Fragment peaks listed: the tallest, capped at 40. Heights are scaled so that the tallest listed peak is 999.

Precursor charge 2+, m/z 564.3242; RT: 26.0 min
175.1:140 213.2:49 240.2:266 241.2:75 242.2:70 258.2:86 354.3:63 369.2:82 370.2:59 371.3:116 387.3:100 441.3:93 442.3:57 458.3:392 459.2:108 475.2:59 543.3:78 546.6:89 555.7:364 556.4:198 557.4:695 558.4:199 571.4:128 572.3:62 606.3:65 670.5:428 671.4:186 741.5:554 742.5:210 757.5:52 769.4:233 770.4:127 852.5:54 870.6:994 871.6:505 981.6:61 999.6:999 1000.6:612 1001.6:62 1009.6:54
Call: KEEAIVSPVR
Assignment confidence: confident, 99%
Modifications: none
Precursor mass error: -0.7 ppm
Intensity explained: 85%
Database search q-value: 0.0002
Measured neutral mass: 1126.634 Da
Explained peaks:
175.1 140 y1
213.2 49 none
240.2 266 b2-H2O
241.2 75 none
242.2 70 none
258.2 86 b2
354.3 63 y3-NH3
369.2 82 b3-H2O
370.2 59 none
371.3 116 y3
387.3 100 b3
441.3 93 b4-NH3 or y4-NH3
442.3 57 none
458.3 392 y4 or b4
459.2 108 none
475.2 59 none
543.3 78 a5
546.6 89 none
555.7 364 prec-H2O^2
556.4 198 none
557.4 695 y5
558.4 199 y5 M+1
571.4 128 b5
572.3 62 b5 M+1
606.3 65 none
670.5 428 y6
671.4 186 y6 M+1
741.5 554 y7
742.5 210 y7 M+1
757.5 52 b7
769.4 233 none
770.4 127 none
852.5 54 y8-H2O
870.6 994 y8
871.6 505 y8 M+1
981.6 61 y9-H2O
999.6 999 y9
1000.6 612 y9 M+1
1001.6 62 none
1009.6 54 none

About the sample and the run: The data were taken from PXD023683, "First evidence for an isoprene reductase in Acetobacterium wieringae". Experimental condition: organism: enrichment culture (Acetobacterium wieringae and Comamonas sp.); material: cells; medium: H2/bicarbonate minimal medium; treatment: no isoprene; time: 10 days. Protease: trypsin. Acquisition details: instrument Orbitrap Fusion Lumos, fragmentation HCD. Expect fragment mass errors of up to 0.5 m/z.